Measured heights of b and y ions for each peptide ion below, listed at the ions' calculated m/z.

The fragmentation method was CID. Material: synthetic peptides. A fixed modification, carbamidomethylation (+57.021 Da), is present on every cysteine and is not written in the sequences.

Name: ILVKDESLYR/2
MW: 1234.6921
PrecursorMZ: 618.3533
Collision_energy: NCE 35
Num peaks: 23
175.119 6 y1
227.175 229 b2
326.244 53 b3
334.174 1 y5++
338.182 44 y2
393.224 1 b7++
451.266 25 y3
454.339 23 b4
455.735 303 y7++
505.269 883 y8++
531.297 7 b9++
538.298 150 y4
561.811 356 y9++
569.366 94 b5
667.341 261 y5
698.408 54 b6
782.368 999 y6
785.440 11 b7
898.524 28 b8
910.463 575 y7
1009.531 460 y8
1061.588 32 b9
1122.615 9 y9

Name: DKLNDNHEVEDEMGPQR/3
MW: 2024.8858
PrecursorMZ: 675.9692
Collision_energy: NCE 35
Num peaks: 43
229.130 18 y4++
236.132 6 b4++
244.129 73 b2
293.645 6 b5++
303.178 10 y2
357.213 91 b3
359.171 4 y6++
400.230 312 y3
419.196 160 b7++
457.252 999 y4
471.256 53 b4
481.206 21 y8++
483.717 544 b8++
530.740 28 y9++
533.252 397 b9++
586.283 397 b5
588.292 535 y5
595.261 43 y10++
597.773 461 b10++
655.286 668 b11++
700.326 68 b6
717.335 359 y6
719.808 582 b12++
720.812 720 y12++
778.326 113 y13++
785.328 531 b13++
813.839 255 b14++
832.362 544 y7
835.347 530 y14++
837.385 114 b7
862.365 18 b15++
891.889 657 y15++
926.394 50 b16++
961.404 584 y8
966.428 49 b8
1060.473 400 y9
1065.496 48 b9
1189.515 61 y10
1194.539 14 b10
1309.566 22 b11
1326.574 9 y11
1438.608 10 b12
1626.670 1 b14

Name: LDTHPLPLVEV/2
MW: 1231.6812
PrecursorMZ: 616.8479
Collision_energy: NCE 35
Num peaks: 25
229.118 214 b2
247.129 74 y2
330.166 3 b3
346.197 37 y3
387.711 2 b7++
444.253 16 b8++
452.269 4 y8++
459.281 1 y4
467.225 30 b4
493.787 135 b9++
502.792 8 y9++
556.334 181 y5
558.308 999 b10++
560.306 4 y10++
564.278 7 b5
669.418 2 y6
677.362 205 b6
766.471 27 y7
774.414 11 b7
887.499 157 b8
903.530 3 y8
986.567 534 b9
1004.578 7 y9
1115.609 82 b10
1119.604 1 y10

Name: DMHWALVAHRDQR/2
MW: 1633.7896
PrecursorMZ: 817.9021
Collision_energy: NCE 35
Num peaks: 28
303.178 482 y2
377.671 7 b6++
384.134 74 b3
418.204 48 y3
427.205 22 b7++
441.239 25 y7++
531.253 25 b9++
533.299 4 y9++
570.213 44 b4
574.306 44 y4
609.303 16 b10++
626.339 62 y10++
641.250 82 b5
694.868 111 y11++
711.365 59 y5
754.334 281 b6
760.389 999 y12++
782.402 170 y6
853.403 68 b7
881.470 15 y7
924.440 35 b8
994.554 32 y8
1061.499 21 b9
1065.591 39 y9
1217.600 161 b10
1251.671 22 y10
1332.627 977 b11
1460.685 54 b12

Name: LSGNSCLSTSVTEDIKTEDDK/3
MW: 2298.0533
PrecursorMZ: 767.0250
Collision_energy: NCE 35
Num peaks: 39
258.145 40 b3
262.140 138 y2
304.132 9 y5++
368.180 9 y6++
372.188 72 b4
377.167 26 y3
459.220 61 b5
482.235 45 y8++
506.209 56 y4
597.280 141 y10++
607.257 107 y5
619.250 93 b6
646.814 191 y11++
690.330 163 y12++
732.334 228 b7
735.352 847 y6
740.854 354 y13++
784.370 498 y14++
819.367 59 b8
840.912 232 y15++
848.436 77 y7
897.433 53 b17++
920.928 413 y16++
963.463 121 y8
964.444 644 y17++
1021.465 182 y18++
1049.976 999 y19++
1076.981 77 b20++
1092.505 46 y9
1093.492 322 y20++
1106.515 59 b11
1193.553 47 y10
1207.562 20 b12
1292.622 19 y11
1336.605 29 b13
1379.654 9 y12
1451.632 12 b14
1480.701 16 y13
1564.716 17 b15

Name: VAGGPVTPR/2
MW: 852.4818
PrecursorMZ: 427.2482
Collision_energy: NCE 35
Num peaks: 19
171.113 257 b2
175.119 10 y1
228.134 52 b3
272.172 166 y2
285.156 479 b4
285.174 479 y5++
313.685 52 y6++
342.195 183 y7++
373.219 176 y3
377.714 150 y8++
382.208 39 b5
472.288 37 y4
481.277 85 b6
569.341 571 y5
582.325 56 b7
626.362 118 y6
679.377 4 b8
683.383 999 y7
754.421 109 y8

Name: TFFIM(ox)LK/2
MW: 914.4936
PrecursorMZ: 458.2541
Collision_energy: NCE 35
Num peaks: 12
147.113 3 y1
249.123 310 b2
260.197 10 y2
334.196 9 y5++
396.192 55 b3
407.232 38 y3
509.276 9 b4
520.316 104 y4
656.311 8 b5
667.385 999 y5
769.395 7 b6
814.453 11 y6

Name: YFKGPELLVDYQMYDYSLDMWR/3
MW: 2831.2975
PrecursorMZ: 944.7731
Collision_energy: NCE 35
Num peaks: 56
297.158 7 b5++
304.136 13 y4++
311.139 23 b2
361.198 170 y2
404.195 16 y6++
418.221 48 b7++
439.234 68 b3
474.763 37 b8++
485.726 20 y7++
492.239 321 y3
496.255 57 b4
524.297 67 b9++
543.240 40 y8++
581.811 83 b10++
593.308 66 b5
607.266 754 y4
663.342 114 b11++
720.350 524 y5
722.351 273 b6
727.372 204 b12++
754.321 164 y11++
792.892 164 b13++
807.382 999 y6
835.435 338 b7
835.853 338 y12++
874.424 201 b14++
893.366 172 y13++
931.937 286 b15++
948.519 98 b8
970.445 597 y7
999.442 189 y15++
1013.469 227 b16++
1047.587 505 b9
1055.984 85 y16++
1056.985 136 b17++
1085.472 779 y8
1113.527 248 b18++
1120.506 96 y17++
1162.614 336 b10
1169.032 34 y18++
1171.040 155 b19++
1197.543 127 y19++
1236.561 200 b20++
1248.535 884 y9
1261.590 120 y20++
1325.678 155 b11
1335.124 40 y21++
1379.576 436 y10
1453.736 94 b12
1507.634 76 y11
1584.777 38 b13
1670.698 12 y12
1747.840 3 b14
1785.725 46 y13
1862.867 7 b15
1884.793 5 y14

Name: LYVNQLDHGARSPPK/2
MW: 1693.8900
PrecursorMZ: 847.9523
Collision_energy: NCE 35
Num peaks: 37
244.166 37 y2
277.155 125 b2
341.218 467 y3
376.223 81 b3
425.238 59 y8++
428.250 221 y4
490.266 75 b4
492.251 66 b8++
539.294 55 y10++
556.280 61 b10++
584.352 431 y5
603.323 111 y11++
618.325 235 b5
634.331 67 b11++
655.389 294 y6
660.344 478 y12++
677.847 179 b12++
709.879 764 y13++
712.410 999 y7
726.373 385 b13++
731.409 243 b6
774.900 587 b14++
791.410 205 y14++
849.469 211 y8
964.496 734 y9
983.495 448 b8
1040.516 146 b9
1077.580 425 y10
1111.553 295 b10
1205.639 144 y11
1267.654 460 b11
1319.682 247 y12
1354.686 748 b12
1418.750 60 y13
1451.739 23 b13
1548.792 5 b14
1581.813 18 y14

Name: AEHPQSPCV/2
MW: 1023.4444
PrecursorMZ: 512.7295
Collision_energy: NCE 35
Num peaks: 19
201.087 10 b2
278.117 56 y2
282.132 2 b5++
338.146 92 b3
374.175 28 b7++
375.170 431 y3
412.690 6 y7++
435.199 7 b4
454.190 999 b8++
462.202 139 y4
477.211 24 y8++
563.257 132 b5
590.260 4 y5
650.289 441 b6
687.313 99 y6
747.342 39 b7
824.372 16 y7
907.373 262 b8
953.415 1 y8

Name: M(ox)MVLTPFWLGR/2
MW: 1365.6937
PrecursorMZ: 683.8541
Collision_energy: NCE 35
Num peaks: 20
232.140 32 y2
279.083 194 b2
345.224 96 y3
378.152 537 b3
388.216 30 y6++
491.236 246 b4
495.282 13 y8++
531.304 93 y4
592.283 317 b5
610.336 51 y10++
678.372 14 y5
775.425 999 y6
836.404 238 b7
876.473 766 y7
989.557 834 y8
1022.484 55 b8
1088.625 386 y9
1135.568 65 b9
1192.589 35 b10
1219.666 113 y10

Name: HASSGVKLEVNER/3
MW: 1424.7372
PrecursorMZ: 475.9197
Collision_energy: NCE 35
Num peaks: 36
148.571 2 b3++
175.119 93 y1
192.087 19 b4++
209.103 291 b2
259.140 1 y4++
270.132 5 b6++
296.135 28 b3
304.162 42 y2
323.661 3 y5++
334.180 19 b7++
380.203 159 y6++
383.167 52 b4
390.722 505 b8++
418.204 232 y3
440.189 91 b5
444.251 385 y7++
455.243 173 b9++
493.785 31 y8++
504.777 65 b10++
517.273 640 y4
522.296 92 y9++
539.257 799 b6
561.799 48 b11++
565.812 142 y10++
609.328 999 y11++
626.320 111 b12++
644.846 920 y12++
646.315 991 y5
667.352 320 b7
759.400 797 y6
780.436 7 b8
887.495 62 y7
909.479 8 b9
986.563 1 y8
1043.584 10 y9
1130.616 2 y10

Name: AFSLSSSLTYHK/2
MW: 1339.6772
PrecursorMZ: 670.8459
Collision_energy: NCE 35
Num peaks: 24
219.113 68 b2
284.172 105 y2
306.145 148 b3
418.219 15 y7++
419.229 29 b4
447.235 110 y3
461.735 80 y8++
506.261 62 b5
518.277 147 y9++
548.283 359 y4
561.793 847 y10++
593.293 35 b6
635.327 201 y11++
680.325 20 b7
748.399 309 y6
793.409 50 b8
835.431 556 y7
894.457 44 b9
922.463 999 y8
1035.547 197 y9
1057.520 36 b10
1122.579 457 y10
1194.579 234 b11
1269.647 2 y11